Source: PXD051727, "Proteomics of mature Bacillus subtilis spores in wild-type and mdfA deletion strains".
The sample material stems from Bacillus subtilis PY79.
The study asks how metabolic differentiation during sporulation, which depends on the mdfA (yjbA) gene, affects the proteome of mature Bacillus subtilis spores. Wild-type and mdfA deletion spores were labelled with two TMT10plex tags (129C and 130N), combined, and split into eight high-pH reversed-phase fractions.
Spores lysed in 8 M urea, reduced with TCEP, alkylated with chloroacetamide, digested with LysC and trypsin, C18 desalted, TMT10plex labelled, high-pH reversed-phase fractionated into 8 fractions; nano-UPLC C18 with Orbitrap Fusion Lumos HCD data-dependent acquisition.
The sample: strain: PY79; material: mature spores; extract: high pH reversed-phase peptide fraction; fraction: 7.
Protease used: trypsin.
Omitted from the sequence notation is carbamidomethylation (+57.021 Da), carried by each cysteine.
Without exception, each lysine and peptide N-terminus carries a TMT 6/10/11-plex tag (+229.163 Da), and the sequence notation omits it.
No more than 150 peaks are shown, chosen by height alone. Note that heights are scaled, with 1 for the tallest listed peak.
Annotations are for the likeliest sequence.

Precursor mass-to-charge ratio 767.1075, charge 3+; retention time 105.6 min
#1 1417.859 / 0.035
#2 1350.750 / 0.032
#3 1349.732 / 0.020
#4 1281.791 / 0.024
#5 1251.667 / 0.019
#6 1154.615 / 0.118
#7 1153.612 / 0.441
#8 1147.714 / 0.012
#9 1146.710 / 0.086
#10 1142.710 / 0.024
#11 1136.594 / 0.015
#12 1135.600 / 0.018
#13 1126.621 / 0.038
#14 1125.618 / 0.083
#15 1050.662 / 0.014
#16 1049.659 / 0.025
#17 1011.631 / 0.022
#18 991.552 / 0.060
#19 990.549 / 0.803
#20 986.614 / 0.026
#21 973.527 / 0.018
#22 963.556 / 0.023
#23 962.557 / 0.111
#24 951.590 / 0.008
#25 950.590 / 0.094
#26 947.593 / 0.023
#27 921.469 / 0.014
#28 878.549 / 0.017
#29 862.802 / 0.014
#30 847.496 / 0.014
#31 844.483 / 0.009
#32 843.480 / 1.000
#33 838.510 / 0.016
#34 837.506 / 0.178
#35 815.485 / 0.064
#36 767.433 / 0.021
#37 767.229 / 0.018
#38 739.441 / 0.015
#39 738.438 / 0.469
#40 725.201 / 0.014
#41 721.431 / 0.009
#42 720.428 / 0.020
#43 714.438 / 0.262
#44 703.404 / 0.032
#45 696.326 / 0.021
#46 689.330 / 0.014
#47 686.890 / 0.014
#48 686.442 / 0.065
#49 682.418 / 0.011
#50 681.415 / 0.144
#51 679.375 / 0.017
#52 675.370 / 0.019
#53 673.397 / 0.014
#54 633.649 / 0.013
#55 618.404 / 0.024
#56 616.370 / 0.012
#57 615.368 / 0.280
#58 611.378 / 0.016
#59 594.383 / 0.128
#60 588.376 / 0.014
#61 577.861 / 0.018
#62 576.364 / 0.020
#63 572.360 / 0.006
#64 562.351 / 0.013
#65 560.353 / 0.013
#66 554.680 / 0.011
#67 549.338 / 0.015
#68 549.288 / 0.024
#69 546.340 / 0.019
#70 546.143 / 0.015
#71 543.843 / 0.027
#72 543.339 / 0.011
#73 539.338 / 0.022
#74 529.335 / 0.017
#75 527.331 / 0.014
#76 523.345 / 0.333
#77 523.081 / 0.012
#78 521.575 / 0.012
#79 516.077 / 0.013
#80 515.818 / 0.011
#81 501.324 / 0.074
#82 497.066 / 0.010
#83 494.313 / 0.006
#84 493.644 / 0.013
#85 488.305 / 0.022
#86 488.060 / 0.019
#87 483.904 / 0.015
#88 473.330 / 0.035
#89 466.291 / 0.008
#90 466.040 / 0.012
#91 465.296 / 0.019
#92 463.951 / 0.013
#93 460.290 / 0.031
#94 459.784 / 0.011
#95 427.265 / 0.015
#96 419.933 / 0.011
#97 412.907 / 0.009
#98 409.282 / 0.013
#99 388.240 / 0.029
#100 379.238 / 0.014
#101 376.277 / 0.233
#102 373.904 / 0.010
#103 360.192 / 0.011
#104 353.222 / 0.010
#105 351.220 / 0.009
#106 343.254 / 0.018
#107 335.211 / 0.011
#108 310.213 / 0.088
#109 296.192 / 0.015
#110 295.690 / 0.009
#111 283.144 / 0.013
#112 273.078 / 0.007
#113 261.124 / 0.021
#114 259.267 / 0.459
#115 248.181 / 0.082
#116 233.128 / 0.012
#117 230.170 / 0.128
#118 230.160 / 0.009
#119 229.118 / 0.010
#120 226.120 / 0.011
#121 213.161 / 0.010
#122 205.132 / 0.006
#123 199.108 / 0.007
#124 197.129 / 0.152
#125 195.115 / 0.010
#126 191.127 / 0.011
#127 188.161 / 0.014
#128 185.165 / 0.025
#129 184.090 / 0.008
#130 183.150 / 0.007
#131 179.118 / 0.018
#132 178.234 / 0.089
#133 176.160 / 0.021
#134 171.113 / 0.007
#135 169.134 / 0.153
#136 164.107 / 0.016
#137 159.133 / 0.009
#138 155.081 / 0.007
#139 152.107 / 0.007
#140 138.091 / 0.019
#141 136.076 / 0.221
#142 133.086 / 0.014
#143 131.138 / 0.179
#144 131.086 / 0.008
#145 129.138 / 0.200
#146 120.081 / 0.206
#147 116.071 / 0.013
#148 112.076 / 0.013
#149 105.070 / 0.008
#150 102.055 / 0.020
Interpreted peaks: 843.480 b6, 990.549 b7, 738.438 y5, 1153.612 b8, 523.345 y2, 615.368 b4, 714.438 b5, 376.277 y1, 136.076 immonium Y, 120.081 immonium F, 129.138 reporter ion, 131.138 reporter ion, 837.506 y6, 169.134 internal-PV-CO, 197.129 internal-PV, 681.415 y4, 594.383 y3, 230.170 intact tag, 1154.615 b8 isotope, 962.557 a7, 950.590 y7, 310.213 internal-PVL, 1146.710 y9, 1125.618 a8, 501.324 b3, 686.442 a5, 815.485 a6, 991.552 b7 isotope, 1126.621 a8 isotope, 473.330 a3, 388.240 b2, 185.165 internal-VL-CO, 1049.659 y8, 963.556 a7 isotope, 261.124 internal-YP, 1349.732 b10, 102.055 immonium E, 720.428 y5-H2O, 973.527 b7-NH3, 1135.600 b8-H2O, 838.510 y6 isotope, 739.441 y5 isotope, 1136.594 b8-H2O isotope, 1050.662 y8 isotope, 409.282 internal-PVLV, 1147.714 y9 isotope, 616.370 b4 isotope, 233.128 internal-YP-CO, 360.192 internal-YPV, 682.418 y4 isotope, 229.118 internal-VE, 213.161 internal-VL, 721.431 y5-H2O isotope, 844.483 b6 isotope, 951.590 y7 isotope
Call: GTLNVEFYPVLVGSAFK - firm, 99%
Molecular formula: C104[13C]8H173N21[15N]2O28 | Backbone bonds with an ion: 15 of 16 | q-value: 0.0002 | Species: Bacillus subtilis | Order taken from the database: G1-T2